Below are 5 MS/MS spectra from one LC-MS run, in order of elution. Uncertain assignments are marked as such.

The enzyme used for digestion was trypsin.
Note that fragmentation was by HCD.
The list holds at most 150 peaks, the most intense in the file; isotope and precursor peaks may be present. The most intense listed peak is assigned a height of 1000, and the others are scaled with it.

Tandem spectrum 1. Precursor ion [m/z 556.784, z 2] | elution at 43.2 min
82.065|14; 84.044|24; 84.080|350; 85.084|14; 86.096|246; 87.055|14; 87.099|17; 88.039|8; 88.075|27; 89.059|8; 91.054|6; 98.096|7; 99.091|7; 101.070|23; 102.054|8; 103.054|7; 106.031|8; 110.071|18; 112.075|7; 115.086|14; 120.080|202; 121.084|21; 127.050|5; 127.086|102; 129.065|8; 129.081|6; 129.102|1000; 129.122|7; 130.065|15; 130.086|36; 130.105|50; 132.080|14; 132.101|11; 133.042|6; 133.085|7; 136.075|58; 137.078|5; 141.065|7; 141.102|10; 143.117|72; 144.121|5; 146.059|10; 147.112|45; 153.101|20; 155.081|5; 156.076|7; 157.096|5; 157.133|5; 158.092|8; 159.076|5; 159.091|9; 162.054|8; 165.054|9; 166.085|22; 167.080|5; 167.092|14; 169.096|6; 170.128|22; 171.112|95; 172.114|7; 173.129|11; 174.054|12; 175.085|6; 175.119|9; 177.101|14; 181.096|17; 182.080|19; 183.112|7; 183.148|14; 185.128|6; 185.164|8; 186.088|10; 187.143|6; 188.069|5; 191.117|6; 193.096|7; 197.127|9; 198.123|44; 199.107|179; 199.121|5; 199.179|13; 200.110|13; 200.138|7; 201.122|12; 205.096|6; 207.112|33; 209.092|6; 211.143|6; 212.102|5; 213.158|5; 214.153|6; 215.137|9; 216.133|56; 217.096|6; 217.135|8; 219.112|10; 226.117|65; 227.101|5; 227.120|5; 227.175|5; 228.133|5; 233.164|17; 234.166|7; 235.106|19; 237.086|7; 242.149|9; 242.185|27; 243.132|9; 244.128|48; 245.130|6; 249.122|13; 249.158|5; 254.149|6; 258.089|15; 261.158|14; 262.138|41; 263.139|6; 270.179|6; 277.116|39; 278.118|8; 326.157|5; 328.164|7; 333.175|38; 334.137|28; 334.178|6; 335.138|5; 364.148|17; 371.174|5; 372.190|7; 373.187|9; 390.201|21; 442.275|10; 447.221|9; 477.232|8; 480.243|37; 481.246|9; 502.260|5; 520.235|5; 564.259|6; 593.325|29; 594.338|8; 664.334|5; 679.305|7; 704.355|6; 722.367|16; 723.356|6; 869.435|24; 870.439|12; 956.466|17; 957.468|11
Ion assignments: y1 147.112, y2 262.138, y3 333.175, y4 480.243, y5 593.325, y6 722.367, y7 869.435, y8 956.466, b1 157.096, b2 244.128, b4 520.235, y1-NH3 130.086, y6-H2O 704.355, b2-H2O 226.117, b3-H2O 373.187, a1 129.102, a2 216.133, internal-FA-CO 191.117, internal-SF-CO 207.112, internal-EL-CO 215.137, internal-SF-H2O 217.096, internal-FA 219.112, internal-LF-CO 233.164, internal-SF 235.106, internal-EL 243.132, internal-FE-CO 249.122, internal-LF 261.158, internal-FE 277.116, internal-FAD 334.137, internal-SFE 364.148, internal-FEL-H2O 372.190, internal-FEL 390.201, internal-LFAD 447.221, internal-SFEL 477.232, imm. E-H2O 84.044, imm. K-NH3 84.080, imm. L/I 86.096, imm. D 88.039, imm. E 102.054, imm. F 120.080, imm. K-NH3 isotope 85.084, imm. L/I isotope 87.099, imm. F isotope 121.084, a2 isotope 217.135, b2-H2O isotope 227.120, internal-LF-CO isotope 234.166, b2 isotope 245.130, y2 isotope 263.139, internal-FE isotope 278.118, y3 isotope 334.178, internal-FAD isotope 335.138, y4 isotope 481.246, y7 isotope 870.439, y8 isotope 957.468
Candidates:
#1 [Carbamidomethyl]-VSFELFADK [likely]

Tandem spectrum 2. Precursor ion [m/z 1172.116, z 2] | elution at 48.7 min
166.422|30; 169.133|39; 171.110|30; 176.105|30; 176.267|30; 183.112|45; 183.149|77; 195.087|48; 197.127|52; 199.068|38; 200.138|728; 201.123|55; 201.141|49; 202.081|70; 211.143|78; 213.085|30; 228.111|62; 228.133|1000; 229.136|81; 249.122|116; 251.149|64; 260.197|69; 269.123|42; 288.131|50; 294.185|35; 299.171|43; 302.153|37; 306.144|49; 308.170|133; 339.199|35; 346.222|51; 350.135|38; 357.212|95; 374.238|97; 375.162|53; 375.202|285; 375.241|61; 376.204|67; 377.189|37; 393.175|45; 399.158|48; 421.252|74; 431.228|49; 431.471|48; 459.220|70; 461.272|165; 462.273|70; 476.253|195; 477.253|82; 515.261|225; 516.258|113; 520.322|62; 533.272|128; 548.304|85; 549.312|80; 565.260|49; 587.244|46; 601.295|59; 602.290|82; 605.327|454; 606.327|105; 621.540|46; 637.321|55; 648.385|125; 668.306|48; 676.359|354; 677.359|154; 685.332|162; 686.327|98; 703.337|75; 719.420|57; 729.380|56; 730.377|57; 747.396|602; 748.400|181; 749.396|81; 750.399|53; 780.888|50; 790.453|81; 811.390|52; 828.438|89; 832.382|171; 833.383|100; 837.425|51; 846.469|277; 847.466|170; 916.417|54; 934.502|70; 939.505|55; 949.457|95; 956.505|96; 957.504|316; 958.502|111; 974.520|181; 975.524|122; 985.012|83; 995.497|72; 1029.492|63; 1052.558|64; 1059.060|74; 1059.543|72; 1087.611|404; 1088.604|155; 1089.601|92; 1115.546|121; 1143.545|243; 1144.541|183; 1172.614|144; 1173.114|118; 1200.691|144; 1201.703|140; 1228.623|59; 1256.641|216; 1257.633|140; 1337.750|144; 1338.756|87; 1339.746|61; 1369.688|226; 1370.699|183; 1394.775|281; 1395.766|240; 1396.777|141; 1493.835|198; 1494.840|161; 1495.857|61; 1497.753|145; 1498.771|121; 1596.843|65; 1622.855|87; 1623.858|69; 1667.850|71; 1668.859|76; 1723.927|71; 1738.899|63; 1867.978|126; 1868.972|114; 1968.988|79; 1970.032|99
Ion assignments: y2 260.197, y3 374.238, y4 461.272, y5 548.304, y6 605.327, y7 676.359, y8 747.396, y9 846.469, y10 974.520, y11 1087.611, y12 1200.691, y13 1337.750, y14 1394.775, y15 1493.835, y16 1622.855, y17 1723.927, y19 1867.978, y19(2+) 934.502, y20(2+) 985.012, b2 228.133, b3 375.202, b4 476.253, b5 533.272, b9 949.457, b11 1143.545, b12 1256.641, b13 1369.688, b14 1497.753, b15 1596.843, b16 1667.850, b17 1738.899, b20 1970.032, y3-NH3 357.212, y8-H2O 729.380, y8-NH3 730.377, y10-H2O 956.505, y10-NH3 957.504, b5-H2O 515.261, b6-H2O 602.290, b7-H2O 703.337, b8-H2O 832.382, a2 200.138, a11 1115.546, a12 1228.623, internal-VA 171.110, internal-GH 195.087, internal-SN 202.081, internal-FT 249.122, internal-HL 251.149, internal-QVA 299.171, internal-FTG 306.144, internal-GHL 308.170, internal-FTGS 393.175, internal-GHLI 421.252, a2 isotope 201.141, b2 isotope 229.136, b3 isotope 376.204, y4 isotope 462.273, b4 isotope 477.253, y6 isotope 606.327, y7 isotope 677.359, y8 isotope 748.400, b8-H2O isotope 833.383, y9 isotope 847.466, y10-NH3 isotope 958.502, y10 isotope 975.524, b11 isotope 1144.541, y12 isotope 1201.703, y13 isotope 1338.756, b13 isotope 1370.699, y15 isotope 1494.840, y16 isotope 1623.858, b16 isotope 1668.859, y19 isotope 1868.972
Candidates:
#1 [Carbamidomethyl]-VAFTGSTEVGHLIQVAAGSSNLK [likely]

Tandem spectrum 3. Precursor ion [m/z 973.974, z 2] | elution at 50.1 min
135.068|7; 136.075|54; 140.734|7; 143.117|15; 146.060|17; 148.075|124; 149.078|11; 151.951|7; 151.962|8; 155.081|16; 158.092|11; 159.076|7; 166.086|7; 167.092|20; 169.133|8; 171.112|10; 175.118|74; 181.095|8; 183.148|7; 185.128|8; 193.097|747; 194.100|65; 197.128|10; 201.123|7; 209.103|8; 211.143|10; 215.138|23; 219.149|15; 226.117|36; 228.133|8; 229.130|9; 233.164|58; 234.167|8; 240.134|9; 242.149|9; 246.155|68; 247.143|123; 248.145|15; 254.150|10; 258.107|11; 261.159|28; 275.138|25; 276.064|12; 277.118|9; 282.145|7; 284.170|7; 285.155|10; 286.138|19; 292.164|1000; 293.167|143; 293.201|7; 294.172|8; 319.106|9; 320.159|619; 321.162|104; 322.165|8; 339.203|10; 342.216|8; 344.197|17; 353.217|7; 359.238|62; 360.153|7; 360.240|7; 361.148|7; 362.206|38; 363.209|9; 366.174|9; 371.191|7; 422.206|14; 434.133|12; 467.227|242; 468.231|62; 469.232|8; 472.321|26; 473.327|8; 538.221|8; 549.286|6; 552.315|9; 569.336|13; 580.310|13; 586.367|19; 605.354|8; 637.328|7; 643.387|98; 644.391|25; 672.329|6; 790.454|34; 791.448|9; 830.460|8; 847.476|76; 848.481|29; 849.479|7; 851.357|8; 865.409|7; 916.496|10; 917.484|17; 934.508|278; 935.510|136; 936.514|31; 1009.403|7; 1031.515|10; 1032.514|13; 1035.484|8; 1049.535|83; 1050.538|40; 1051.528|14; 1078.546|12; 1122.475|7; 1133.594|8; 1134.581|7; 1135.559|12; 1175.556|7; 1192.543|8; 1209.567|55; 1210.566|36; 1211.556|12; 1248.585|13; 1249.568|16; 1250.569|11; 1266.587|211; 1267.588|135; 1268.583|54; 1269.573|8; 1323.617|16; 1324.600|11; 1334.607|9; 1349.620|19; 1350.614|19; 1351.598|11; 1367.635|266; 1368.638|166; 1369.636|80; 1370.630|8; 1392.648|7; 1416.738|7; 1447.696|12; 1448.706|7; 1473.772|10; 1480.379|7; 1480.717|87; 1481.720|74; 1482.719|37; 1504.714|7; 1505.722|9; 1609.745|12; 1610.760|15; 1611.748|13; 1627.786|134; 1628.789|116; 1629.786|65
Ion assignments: y1 175.118, y2 246.155, y3 359.238, y4 472.321, y5 586.367, y6 643.387, y7 790.454, y8 847.476, y9 934.508, y10 1049.535, y11 1209.567, y12 1266.587, y13 1367.635, y14 1480.717, y15 1627.786, b2 320.159, b3 467.227, b4 580.310, y1-NH3 158.092, y2-NH3 229.130, y3-NH3 342.216, y5-NH3 569.336, y9-H2O 916.496, y9-NH3 917.484, y10-H2O 1031.515, y10-NH3 1032.514, y11-NH3 1192.543, y12-H2O 1248.585, y12-NH3 1249.568, y13-H2O 1349.620, y13-NH3 1350.614, y15-NH3 1610.760, a1 193.097, a2 292.164, a4 552.315, internal-TG 159.076, internal-LA 185.128, internal-IT-H2O 197.128, internal-IT 215.138, internal-VF-CO 219.149, internal-NL 228.133, internal-FI-CO 233.164, internal-VF 247.143, internal-FI 261.159, internal-C[Carbamidomethyl]D 276.064, internal-GNL 285.155, internal-TGC[Carbamidomethyl] 319.106, internal-FIT-H2O 344.197, internal-FIT 362.206, internal-TGC[Carbamidomethyl]D 434.133, imm. Y 136.075, a1 isotope 194.100, internal-FI-CO isotope 234.167, internal-VF isotope 248.145, a2 isotope 293.167, a2 2nd isotope 294.172, b2 isotope 321.162, b2 2nd isotope 322.165, y3 isotope 360.240, internal-FIT isotope 363.209, b3 isotope 468.231, b3 2nd isotope 469.232, y4 isotope 473.327, y6 isotope 644.391, y8 isotope 848.481, y8 2nd isotope 849.479, y9 isotope 935.510, y9 2nd isotope 936.514, y10 isotope 1050.538, y11 isotope 1210.566, y12-NH3 isotope 1250.569, y12 isotope 1267.588, y12 2nd isotope 1268.583, y13 isotope 1368.638, y13 2nd isotope 1369.636, y13 3rd isotope 1370.630, y14 isotope 1481.720, y14 2nd isotope 1482.719, y15 isotope 1628.789, y15 2nd isotope 1629.786
Candidates:
#1 [Carbamidomethyl]-YVFITGC[Carbamidomethyl]DSGFGNLLAR [likely]

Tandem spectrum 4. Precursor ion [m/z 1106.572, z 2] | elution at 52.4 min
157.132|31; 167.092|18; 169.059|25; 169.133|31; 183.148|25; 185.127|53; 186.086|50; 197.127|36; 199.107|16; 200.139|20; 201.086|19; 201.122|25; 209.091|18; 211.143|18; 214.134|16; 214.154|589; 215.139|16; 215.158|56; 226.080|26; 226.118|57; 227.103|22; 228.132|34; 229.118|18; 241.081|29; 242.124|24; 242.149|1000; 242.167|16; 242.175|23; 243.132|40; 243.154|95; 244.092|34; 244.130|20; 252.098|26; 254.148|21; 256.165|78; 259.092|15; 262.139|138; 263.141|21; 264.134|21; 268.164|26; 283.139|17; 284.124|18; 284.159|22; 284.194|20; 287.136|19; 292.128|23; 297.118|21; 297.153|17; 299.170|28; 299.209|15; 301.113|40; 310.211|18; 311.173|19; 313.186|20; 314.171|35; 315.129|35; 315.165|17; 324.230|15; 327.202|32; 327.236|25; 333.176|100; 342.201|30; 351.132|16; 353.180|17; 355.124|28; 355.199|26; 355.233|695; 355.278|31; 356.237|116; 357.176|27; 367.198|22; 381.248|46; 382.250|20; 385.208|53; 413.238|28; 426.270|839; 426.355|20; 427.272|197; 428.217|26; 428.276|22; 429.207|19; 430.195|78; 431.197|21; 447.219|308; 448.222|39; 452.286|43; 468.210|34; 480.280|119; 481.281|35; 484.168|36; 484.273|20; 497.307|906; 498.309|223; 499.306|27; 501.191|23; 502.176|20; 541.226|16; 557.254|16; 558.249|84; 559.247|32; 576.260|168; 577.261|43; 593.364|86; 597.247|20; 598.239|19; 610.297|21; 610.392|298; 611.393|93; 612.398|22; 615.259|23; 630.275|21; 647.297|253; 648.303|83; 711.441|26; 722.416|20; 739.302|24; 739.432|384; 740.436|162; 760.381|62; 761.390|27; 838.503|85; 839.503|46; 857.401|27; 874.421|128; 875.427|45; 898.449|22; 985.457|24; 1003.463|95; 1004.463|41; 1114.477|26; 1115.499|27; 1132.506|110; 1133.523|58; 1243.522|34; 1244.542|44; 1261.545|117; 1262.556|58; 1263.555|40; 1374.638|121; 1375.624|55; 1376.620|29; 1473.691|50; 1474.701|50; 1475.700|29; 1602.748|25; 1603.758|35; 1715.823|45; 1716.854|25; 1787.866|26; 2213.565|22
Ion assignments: y2 262.139, y3 333.176, y4 447.219, y5 576.260, y6 647.297, y7 760.381, y8 874.421, y9 1003.463, y10 1132.506, y11 1261.545, y12 1374.638, y13 1473.691, y14 1602.748, y15 1715.823, b2 242.149, b3 355.233, b4 426.270, b5 497.307, b6 610.392, b7 739.432, b8 838.503, y2-H2O 244.130, y3-H2O 315.165, y4-H2O 429.207, y4-NH3 430.195, y5-H2O 558.249, y6-NH3 630.275, y8-NH3 857.401, y9-H2O 985.457, a2 214.154, a3 327.236, a7 711.441, internal-AI-CO 157.132, internal-AI 185.127, internal-NA 186.086, internal-NL-CO 200.139, internal-AE 201.086, internal-EV-CO 201.122, internal-LE-CO 215.139, internal-EN-H2O 226.080, internal-NL 228.132, internal-EV 229.118, internal-EE-H2O 241.081, internal-LE 243.132, internal-EN 244.092, internal-AIA 256.165, internal-EE 259.092, internal-AEN-H2O 297.118, internal-NLA 299.170, internal-NAD 301.113, internal-ALE 314.171, internal-AEN 315.129, internal-AIAA 327.202, internal-LEV 342.201, internal-ENL 357.176, internal-AALE 385.208, internal-ALEV 413.238, internal-EEEN 502.176, a2 isotope 215.158, y2 isotope 263.141, b3 isotope 356.237, b4 isotope 427.272, b4 2nd isotope 428.276, y4-NH3 isotope 431.197, y4 isotope 448.222, b5 isotope 498.309, y5 isotope 577.261, b6 isotope 611.393, b6 2nd isotope 612.398, y6 isotope 648.303, b7 isotope 740.436, y7 isotope 761.390, b8 isotope 839.503, y8 isotope 875.427, y9 isotope 1004.463, y11 isotope 1262.556, y11 2nd isotope 1263.555, y13 isotope 1474.701, y13 2nd isotope 1475.700, y14 isotope 1603.758
Candidates:
#1 [Carbamidomethyl]-IAIAALEVLEEENLAENADK [likely]

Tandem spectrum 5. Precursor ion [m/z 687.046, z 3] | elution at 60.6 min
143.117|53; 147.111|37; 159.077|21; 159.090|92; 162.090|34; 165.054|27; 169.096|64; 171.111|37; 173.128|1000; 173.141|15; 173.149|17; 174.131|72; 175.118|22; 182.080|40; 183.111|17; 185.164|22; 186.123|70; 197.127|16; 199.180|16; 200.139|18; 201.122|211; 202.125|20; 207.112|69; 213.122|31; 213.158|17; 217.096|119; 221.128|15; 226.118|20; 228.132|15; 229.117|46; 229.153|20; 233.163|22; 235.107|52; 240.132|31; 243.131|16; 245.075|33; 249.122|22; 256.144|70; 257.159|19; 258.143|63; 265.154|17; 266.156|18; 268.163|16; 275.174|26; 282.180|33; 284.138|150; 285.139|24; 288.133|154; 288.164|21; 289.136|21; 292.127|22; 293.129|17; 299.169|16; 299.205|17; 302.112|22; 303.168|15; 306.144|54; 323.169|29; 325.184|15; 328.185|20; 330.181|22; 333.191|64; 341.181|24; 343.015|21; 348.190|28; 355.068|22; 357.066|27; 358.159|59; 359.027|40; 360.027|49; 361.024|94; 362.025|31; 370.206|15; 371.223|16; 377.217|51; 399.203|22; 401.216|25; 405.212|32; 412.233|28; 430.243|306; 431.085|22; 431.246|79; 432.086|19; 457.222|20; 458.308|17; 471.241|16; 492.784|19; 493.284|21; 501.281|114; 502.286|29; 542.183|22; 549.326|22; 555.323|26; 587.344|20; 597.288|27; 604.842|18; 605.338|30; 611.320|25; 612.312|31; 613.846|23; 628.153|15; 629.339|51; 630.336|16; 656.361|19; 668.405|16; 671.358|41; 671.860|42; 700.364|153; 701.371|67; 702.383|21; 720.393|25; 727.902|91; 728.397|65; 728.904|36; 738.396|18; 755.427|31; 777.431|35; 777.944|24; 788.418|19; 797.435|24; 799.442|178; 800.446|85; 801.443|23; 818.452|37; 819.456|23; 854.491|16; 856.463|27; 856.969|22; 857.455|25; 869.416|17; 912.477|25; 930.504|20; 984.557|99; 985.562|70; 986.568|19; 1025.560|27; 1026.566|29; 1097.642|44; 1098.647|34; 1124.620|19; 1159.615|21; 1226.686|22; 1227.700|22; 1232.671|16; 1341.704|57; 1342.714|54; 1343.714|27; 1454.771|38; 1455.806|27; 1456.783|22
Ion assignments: y1 147.111, y2 333.191, y3 430.243, y4 501.281, y5 629.339, y7 799.442, y8 984.557, y8(2+) 492.784, y9 1097.642, y9(2+) 549.326, y10 1226.686, y10(2+) 613.846, y11 1341.704, y11(2+) 671.358, y12(2+) 727.902, y13(2+) 777.431, y15(2+) 856.463, b2 201.122, b3 348.190, y3-H2O 412.233, y3-NH3(2+) 207.112, y5-NH3 612.312, y10-H2O(2+) 604.842, b2-H2O 183.111, b3-H2O 330.181, b12-NH3(2+) 671.860, a2 173.128, internal-AV-CO 143.117, internal-SA 159.077, internal-AP 169.096, internal-AV 171.111, internal-VL-CO 185.164, internal-VL 213.158, internal-FS-H2O 217.096, internal-LD 229.117, internal-FS 235.107, internal-SAV-H2O 240.132, internal-EL 243.131, internal-DE 245.075, internal-PW-CO 256.144, internal-SAV 258.143, internal-PW 284.138, internal-FSA-H2O 288.133, internal-VAQ 299.169, internal-LK[Carbamidomethyl] 299.205, internal-FSA 306.144, internal-VLD 328.185, internal-LDE 358.159, internal-VAQA 370.206, internal-FSAV 405.212, internal-LDEL 471.241, imm. W 159.090, a2 isotope 174.131, b2 isotope 202.125, internal-PW isotope 285.139, internal-FSA-H2O isotope 289.136, y3 isotope 431.246, y8(2+) isotope 493.284, y4 isotope 502.286, y12(2+) isotope 728.397, y12(2+) 2nd isotope 728.904, y7 isotope 800.446, y7 2nd isotope 801.443, y15(2+) isotope 856.969, y8 isotope 985.562, y8 2nd isotope 986.568, y9 isotope 1098.647, y10 isotope 1227.700, y11 isotope 1342.714, y11 2nd isotope 1343.714
Candidates:
#1 SIFSAVLDELK[Carbamidomethyl]VAQAPWK [very likely]
Theoretical neutral mass: 2058.1150 Da